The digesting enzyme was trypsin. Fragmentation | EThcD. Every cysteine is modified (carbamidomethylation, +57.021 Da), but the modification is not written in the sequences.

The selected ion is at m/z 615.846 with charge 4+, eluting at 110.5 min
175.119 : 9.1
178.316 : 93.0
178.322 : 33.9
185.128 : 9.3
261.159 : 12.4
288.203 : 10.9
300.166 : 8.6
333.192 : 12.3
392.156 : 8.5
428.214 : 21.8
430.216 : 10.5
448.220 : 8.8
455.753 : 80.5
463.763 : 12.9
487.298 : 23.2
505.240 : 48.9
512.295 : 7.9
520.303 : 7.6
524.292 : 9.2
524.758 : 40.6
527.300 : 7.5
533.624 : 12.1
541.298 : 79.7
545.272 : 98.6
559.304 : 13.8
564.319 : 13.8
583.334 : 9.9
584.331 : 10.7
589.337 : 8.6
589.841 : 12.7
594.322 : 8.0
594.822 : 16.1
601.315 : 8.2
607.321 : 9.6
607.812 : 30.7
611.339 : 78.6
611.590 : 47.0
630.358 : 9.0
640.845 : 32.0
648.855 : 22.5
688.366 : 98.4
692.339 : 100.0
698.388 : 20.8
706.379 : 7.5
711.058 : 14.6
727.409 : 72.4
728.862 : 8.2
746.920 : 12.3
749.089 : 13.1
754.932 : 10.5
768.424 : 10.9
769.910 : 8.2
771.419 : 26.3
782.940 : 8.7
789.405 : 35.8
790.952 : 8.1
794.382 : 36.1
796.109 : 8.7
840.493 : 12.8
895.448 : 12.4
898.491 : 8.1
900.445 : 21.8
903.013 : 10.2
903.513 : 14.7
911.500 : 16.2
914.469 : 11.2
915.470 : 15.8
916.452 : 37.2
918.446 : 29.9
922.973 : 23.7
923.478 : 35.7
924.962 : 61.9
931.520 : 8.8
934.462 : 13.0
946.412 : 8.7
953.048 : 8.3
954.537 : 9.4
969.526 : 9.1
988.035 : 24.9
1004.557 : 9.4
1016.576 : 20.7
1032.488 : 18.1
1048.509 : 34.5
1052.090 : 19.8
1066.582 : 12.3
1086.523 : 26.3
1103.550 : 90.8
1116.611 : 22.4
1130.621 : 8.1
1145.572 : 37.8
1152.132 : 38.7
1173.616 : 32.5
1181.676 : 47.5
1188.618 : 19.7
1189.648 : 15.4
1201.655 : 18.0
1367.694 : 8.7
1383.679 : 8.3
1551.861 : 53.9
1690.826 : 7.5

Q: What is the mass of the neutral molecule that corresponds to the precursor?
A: 2459.355 Da, found by subtracting 1.00728 from the m/z and multiplying the difference by 4.

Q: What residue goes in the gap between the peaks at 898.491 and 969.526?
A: gap=71.035; residue=alanine (A); residue mass=71.037

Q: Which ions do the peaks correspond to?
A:
mz,ion
175.119,y1 +R
463.763,y8++
520.303,y9++ +L
584.331,y10++ +Q
648.855,y11++ +E
698.388,y12++ +V
754.932,y13++ +L
430.216,z4
455.753,z8++
512.295,z9++ +L
640.845,z11++ +EQ
746.920,z13++ +LV
988.035,z18++
711.058,z19+++ +R
564.319,b15+++
487.298,c4
898.491,c8
969.526,c9 +A
1181.676,c11 +LV
1551.861,c14 +EQL
903.013,c16++ +RP
1016.576,c18++ +VQ
1052.090,c19++ +A
1116.611,c20++ +E
1152.132,c21++ +A
768.424,c21+++
911.500,z8+H
607.321,b6-NH3
524.292,b10-H2O++
611.339,parent-H2O++++
611.590,parent-NH3++++
903.513,c16++ M+1

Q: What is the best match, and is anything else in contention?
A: EALRGPAWALVEQLRPVQAEAR
Confidence: 90%
Looks chimeric with: ALNELFPDWK (2+), giving b2 185.128, y2 333.192, b4 428.214, y3 448.220, b5 541.298, y4 545.272, b6 688.366, y5 692.339, b8 900.445, y7 934.462, y8 1048.509, b9 1086.523